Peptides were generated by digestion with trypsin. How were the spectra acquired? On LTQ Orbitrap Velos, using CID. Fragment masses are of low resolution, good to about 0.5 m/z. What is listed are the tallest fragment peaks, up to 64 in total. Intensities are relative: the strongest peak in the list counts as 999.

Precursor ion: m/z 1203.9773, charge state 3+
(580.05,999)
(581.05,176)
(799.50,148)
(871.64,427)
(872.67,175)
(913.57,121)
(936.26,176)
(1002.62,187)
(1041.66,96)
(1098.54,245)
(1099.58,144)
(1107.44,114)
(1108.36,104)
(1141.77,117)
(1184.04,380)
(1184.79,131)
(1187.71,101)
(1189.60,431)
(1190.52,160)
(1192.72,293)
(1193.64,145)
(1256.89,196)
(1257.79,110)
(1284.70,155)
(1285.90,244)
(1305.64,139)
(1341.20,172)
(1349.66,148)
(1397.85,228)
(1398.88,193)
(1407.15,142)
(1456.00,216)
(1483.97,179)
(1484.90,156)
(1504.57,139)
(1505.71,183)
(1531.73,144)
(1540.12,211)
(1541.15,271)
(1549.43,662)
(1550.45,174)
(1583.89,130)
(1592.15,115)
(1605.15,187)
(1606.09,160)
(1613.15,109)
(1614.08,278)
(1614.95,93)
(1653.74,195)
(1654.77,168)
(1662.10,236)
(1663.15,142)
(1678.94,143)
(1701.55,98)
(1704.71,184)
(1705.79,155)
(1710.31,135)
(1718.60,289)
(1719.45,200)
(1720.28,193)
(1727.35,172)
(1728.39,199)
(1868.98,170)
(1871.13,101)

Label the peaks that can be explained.
mz,ion
1002.62,y9
580.05,y10^2 +R
1614.08,y14
871.64,y16^2 +AG
1871.13,y17 +E
936.26,y17^2
1107.44,y20^2 +TLQ
1349.66,y24^2
1456.00,y26^2 +VN
1505.71,y27^2 +V
1727.35,y31^2
799.50,b7
913.57,b8 +N
1041.66,b9 +Q
1098.54,b10 +G
1284.70,b11 +W
1397.85,b12 +I
1868.98,b16
1504.57,b27^2
1662.10,b30^2 +AML
1141.77,y10-17
1583.89,a14
1540.12,b28^2 or y28-18^2
1718.60,b31^2 or y31-18^2
1099.58,b10 iso1
1398.88,b12 iso1
1614.95,y14 iso1

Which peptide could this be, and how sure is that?
1. RVEESVVNQGWITLQEAGINLDRNTLAAMLIR - near certain

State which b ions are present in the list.
b7, b8, b9, b10, b11, b12, b16, b27 and b30.

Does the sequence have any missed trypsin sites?
2: after R1 and R23.

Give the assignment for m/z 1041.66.
m/z 1041.66 is identified as b9, representing the first 9 residues (RVEESVVNQ), charge 1+.